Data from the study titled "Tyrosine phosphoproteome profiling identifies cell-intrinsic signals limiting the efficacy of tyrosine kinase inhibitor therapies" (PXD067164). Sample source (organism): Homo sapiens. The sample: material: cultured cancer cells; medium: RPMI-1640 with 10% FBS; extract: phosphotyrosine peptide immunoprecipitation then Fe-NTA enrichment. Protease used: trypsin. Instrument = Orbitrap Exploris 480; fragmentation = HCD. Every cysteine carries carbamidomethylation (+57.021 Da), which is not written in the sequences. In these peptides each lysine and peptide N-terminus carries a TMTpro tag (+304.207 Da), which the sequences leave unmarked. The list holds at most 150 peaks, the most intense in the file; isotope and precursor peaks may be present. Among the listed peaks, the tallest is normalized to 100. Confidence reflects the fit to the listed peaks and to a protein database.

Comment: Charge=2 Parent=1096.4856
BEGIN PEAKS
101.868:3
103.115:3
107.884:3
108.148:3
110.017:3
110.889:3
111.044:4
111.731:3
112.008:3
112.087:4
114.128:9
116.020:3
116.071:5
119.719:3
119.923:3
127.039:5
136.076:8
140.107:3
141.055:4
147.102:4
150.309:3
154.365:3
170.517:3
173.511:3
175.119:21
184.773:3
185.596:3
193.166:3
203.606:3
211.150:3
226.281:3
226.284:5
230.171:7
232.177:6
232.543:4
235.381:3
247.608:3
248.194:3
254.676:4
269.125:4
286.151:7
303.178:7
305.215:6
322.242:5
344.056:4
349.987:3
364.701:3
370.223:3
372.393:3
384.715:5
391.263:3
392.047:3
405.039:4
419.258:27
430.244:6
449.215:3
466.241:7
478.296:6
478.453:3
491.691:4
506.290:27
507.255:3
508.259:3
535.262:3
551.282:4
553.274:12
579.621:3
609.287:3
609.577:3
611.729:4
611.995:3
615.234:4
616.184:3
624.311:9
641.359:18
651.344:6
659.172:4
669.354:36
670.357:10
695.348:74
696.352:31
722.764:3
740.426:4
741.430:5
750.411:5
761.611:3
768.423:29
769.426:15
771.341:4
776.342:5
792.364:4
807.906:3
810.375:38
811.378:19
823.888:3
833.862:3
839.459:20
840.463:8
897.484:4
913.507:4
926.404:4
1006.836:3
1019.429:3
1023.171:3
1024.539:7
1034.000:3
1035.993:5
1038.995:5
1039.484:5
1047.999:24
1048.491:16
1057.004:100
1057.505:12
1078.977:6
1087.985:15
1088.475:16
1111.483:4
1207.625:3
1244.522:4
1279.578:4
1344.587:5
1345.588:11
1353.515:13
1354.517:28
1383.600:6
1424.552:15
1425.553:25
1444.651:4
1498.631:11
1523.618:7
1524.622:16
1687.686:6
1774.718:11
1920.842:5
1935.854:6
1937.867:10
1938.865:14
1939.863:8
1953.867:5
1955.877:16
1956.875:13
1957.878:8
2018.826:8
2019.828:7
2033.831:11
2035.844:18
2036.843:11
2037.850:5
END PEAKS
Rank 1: NSYVAGQY[+79.9663]DDAASYQR
Confidence: 99%
Other contenders: nothing close
Molecular formula: C85[13C]7H136N23[15N]2O35P; Theoretical neutral mass: 2190.9544 Da; Mass error: +1.0 ppm; Matched intensity: 42%; Bond coverage: 13 of 15; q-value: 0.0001; Species: Homo sapiens; Measured neutral mass: 2190.957 Da
Peak labels: 112.087 (immonium R-NH3); 136.076 (immonium Y); 175.119 (y1); 286.151 (y2-NH3); 303.178 (y2); 305.215 (cleaved tag); 391.263 (a1); 419.258 (b1); 449.215 (y3-NH3); 466.241 (y3); 478.296 (a2); 506.290 (b2); 535.262 (y4-H2O); 553.274 (y4); 624.311 (y5); 641.359 (a3); 651.344 (b3-H2O); 669.354 (b3); 670.357 (b3 isotope); 695.348 (y6); 696.352 (y6 isotope); 740.426 (a4); 750.411 (b4-H2O); 768.423 (b4); 769.426 (b4 isotope); 792.364 (y7-H2O); 810.375 (y7); 811.378 (y7 isotope); 839.459 (b5); 840.463 (b5 isotope); 1024.539 (b7); 1353.515 (y11); 1424.552 (y12); 1425.553 (y12 isotope); 1523.618 (y13)